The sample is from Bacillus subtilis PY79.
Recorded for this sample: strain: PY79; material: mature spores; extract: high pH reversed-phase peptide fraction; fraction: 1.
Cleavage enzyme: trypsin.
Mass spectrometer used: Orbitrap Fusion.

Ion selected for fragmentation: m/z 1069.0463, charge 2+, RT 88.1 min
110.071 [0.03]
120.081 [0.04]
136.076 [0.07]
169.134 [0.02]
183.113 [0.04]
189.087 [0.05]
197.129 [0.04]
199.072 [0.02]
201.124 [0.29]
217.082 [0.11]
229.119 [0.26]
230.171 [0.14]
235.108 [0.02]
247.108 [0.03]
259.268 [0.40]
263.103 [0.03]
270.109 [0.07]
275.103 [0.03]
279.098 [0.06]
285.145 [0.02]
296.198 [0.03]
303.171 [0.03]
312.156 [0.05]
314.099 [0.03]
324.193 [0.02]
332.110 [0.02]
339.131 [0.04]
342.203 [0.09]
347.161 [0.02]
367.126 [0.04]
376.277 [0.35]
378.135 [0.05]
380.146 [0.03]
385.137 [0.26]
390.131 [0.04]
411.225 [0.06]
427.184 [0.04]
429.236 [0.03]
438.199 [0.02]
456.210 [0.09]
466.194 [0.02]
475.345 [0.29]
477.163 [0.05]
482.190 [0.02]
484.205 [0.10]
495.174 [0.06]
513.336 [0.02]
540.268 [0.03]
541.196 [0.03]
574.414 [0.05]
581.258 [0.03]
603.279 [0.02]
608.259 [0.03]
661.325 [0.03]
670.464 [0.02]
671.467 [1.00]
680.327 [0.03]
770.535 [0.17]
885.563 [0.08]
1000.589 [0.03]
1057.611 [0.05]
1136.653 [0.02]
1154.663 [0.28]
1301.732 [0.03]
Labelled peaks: {"376.277": "y1", "475.345": "y2", "574.414": "y3", "671.467": "y4", "770.535": "y5", "885.563": "y6", "1000.589": "y7", "1057.611": "y8", "1154.663": "y9", "1301.732": "y10", "229.119": "b2", "342.203": "b3", "429.236": "b4", "1136.653": "y9-18", "324.193": "b3-18", "411.225": "b4-18", "540.268": "b5-18", "201.124": "a2", "169.134": "internal VP-28", "189.087": "internal SE-28", "197.129": "internal VP", "199.072": "internal SE-18", "217.082": "internal SE", "235.108": "internal DF-28", "263.103": "internal DF", "270.109": "internal PGD", "279.098": "internal YD", "296.198": "internal VPV", "312.156": "internal DVP", "380.146": "internal SEY", "385.137": "internal PGDD", "427.184": "internal DDVP", "484.205": "internal PGDDV", "495.174": "internal SEYD", "581.258": "internal PGDDVP", "120.081": "immonium F", "136.076": "immonium Y", "230.171": "intact tag"}
Proposed sequence: DLLSEYDFPGDDVPVVK[+229.1629]
Probability: 99%
Modifications: a TMT 6/10/11-plex tag on K17
Molecular formula: C95[13C]4H150N19[15N]O32
Monoisotopic mass: 2136.0830 Da
Share of listed intensity explained: 79%
Cleavages seen: 13 of 16
From protein: Elongation factor Tu (tuf, P33166)
Taxon: Bacillus subtilis
Precursor neutral mass: 2136.078 Da
Residues whose order the peaks leave open: D1-L2, E5-D7